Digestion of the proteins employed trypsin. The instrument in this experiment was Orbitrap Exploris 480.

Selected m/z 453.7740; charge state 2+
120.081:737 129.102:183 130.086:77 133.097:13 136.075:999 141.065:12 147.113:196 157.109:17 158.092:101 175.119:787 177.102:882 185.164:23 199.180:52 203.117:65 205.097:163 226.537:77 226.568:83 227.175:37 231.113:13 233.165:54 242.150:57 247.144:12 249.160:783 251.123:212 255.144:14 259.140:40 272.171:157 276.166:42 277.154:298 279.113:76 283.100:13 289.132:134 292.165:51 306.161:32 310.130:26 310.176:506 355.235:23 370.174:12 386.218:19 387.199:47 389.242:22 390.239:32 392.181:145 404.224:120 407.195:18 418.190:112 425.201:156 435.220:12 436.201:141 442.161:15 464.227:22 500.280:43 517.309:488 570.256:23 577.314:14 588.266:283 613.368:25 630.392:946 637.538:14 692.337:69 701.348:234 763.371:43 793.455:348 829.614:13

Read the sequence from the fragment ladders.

Precursor m/z 453.7740 at 2+ works out to 905.533 Da neutral mass.

Here is the y series, read from the C-terminus and starting from water plus a proton (19.018):
y1 175.119: +156.101 = R
y2 276.166: +101.047 = T
y3 404.224: +128.058 = Q
y4 517.309: +113.085 = L/I
y5 630.392: +113.083 = L/I
y6 793.455: +163.063 = Y
Last y -> MH+ (whole peptide): 113.09 = L/I

Start at 1.007 (a proton) and follow the b series from the N-terminus:
b2 277.154: +276.147 = a gap that may be L/I + Y (this step gives no order)
b3 390.239: +113.085 = L/I

Record: peptide LYILQTR, matched; mass 905.533 Da, calculated. The mass differences alone cannot distinguish L from I.

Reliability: almost certain
Peak identities:
175.119  y1
276.166  y2
404.224  y3
517.309  y4
630.392  y5
793.455  y6
277.154  b2
390.239  b3
157.109  y1-H2O
158.092  y1-NH3
386.218  y3-H2O
387.199  y3-NH3
500.280  y4-NH3
259.140  b2-H2O
613.368  b5-H2O
249.160  a2
199.180  IL-CO internal
227.175  IL internal
242.150  LQ internal
355.235  ILQ internal
136.075  imm(Y)